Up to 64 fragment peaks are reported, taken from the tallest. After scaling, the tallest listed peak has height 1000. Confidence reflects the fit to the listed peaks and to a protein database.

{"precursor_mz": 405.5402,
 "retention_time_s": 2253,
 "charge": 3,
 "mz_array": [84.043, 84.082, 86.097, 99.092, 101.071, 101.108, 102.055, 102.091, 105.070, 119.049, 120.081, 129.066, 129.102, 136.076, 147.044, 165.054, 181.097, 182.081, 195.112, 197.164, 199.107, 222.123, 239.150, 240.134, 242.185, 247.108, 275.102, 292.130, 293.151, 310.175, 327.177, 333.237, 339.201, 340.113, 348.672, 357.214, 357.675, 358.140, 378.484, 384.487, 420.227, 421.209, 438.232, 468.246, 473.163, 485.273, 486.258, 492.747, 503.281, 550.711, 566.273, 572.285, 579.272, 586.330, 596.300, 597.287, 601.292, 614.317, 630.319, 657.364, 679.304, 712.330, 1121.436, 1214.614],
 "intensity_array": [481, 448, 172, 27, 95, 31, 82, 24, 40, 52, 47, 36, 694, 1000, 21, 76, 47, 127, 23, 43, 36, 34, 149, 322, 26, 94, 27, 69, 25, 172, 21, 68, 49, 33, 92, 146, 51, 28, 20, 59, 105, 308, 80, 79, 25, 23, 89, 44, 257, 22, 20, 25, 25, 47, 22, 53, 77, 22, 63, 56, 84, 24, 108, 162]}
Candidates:
- KLDEQYQKY [99%]
Modified residues: none | Explained intensity: 54% | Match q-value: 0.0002 | From protein: Prefoldin subunit 3 (VBP1, P61758) | Species: Homo sapiens
Labelled peaks: {"immonium E-H2O": 84.043, "immonium K-NH3": 84.082, "immonium L/I": 86.097, "immonium Q": 101.071, "a1": 101.108, "immonium E": 102.055, "immonium Y": 136.076, "y1": 182.081, "b2": 242.185, "y2-NH3": 293.151, "y2": 310.175, "b3-H2O": 339.201, "b3": 357.214, "y3-H2O": 420.227, "y3-NH3": 421.209, "y3": 438.232, "b4-H2O": 468.246, "b4": 486.258, "b5-H2O": 596.300, "b5-NH3": 597.287, "y4": 601.292, "b5": 614.317, "y5-NH3": 712.330}

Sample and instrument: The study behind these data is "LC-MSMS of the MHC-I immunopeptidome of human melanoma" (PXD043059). The biological source of the sample is Homo sapiens. Sample details: extract: MHC class I immunoprecipitated peptides. Proteolytic digestion was not part of the sample preparation. The mass spectrometer was orbitrap.